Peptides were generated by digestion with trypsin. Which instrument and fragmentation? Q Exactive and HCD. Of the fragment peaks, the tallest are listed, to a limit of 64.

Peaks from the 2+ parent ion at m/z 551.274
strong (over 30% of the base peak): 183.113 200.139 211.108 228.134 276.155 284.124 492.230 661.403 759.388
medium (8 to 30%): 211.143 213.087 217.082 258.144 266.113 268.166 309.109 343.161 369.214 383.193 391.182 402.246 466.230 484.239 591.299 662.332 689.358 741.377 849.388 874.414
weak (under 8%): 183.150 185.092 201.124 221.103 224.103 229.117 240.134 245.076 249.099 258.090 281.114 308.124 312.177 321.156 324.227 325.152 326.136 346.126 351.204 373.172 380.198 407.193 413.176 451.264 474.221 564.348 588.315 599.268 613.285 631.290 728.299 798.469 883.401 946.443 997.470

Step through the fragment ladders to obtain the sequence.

The precursor appears at m/z 551.274 with charge 2+; its neutral mass is 1100.533 Da.

The y-ion series, read from the C-terminus, with a start of 19.018 (water plus a proton):
y2 276.155: +257.137 = a gap (could be E + K, or R + T, in either order)
y3 391.182: +115.027 = D
y4 492.230: +101.048 = T
y5 591.299: +99.069 = V
y6 662.332: +71.033 = A
y7 759.388: +97.056 = P
y8 874.414: +115.026 = D
From the final y ion to the whole peptide (MH+): 227.13 = a gap (could be A + R, or L/I + N, or Q + V, in either order)

b series, read from the N-terminus, beginning at a proton (1.007):
b2 228.134: +227.127 = a gap (could be A + R, or L/I + N, or Q + V, in either order)
b3 343.161: +115.027 = D

Together the steps give <gap 227.127>DPAVTD<gap 257.137>, with each open stretch written as its mass.

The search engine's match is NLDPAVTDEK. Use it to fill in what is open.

NL accounts for the 227.127 gap (calc. 227.127).
EK accounts for the 257.137 gap (calc. 257.138).
Total: 1100.535 Da calculated, 1100.533 Da from the precursor.

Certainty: high
Peak identities:
200.139 a2
759.388 y7
284.124 internal DPA
211.108 b2-NH3
492.230 y4
228.134 b2
183.113 internal VT-H2O
276.155 y2
258.144 y2-H2O
591.299 y5
484.239 internal PAVTD
391.182 y3
268.166 internal PAV
874.414 y8
662.332 y6
383.193 internal DPAV
213.087 internal DP
343.161 b3
369.214 internal PAVT
217.082 internal TD
741.377 y7-H2O
326.136 b3-NH3
380.198 y7++
201.124 internal VT
474.221 y4-H2O
346.126 internal TDE
613.285 internal PAVTDE
245.076 internal DE
325.152 b3-H2O
373.172 y3-H2O
185.092 internal DP-CO
229.117 internal LD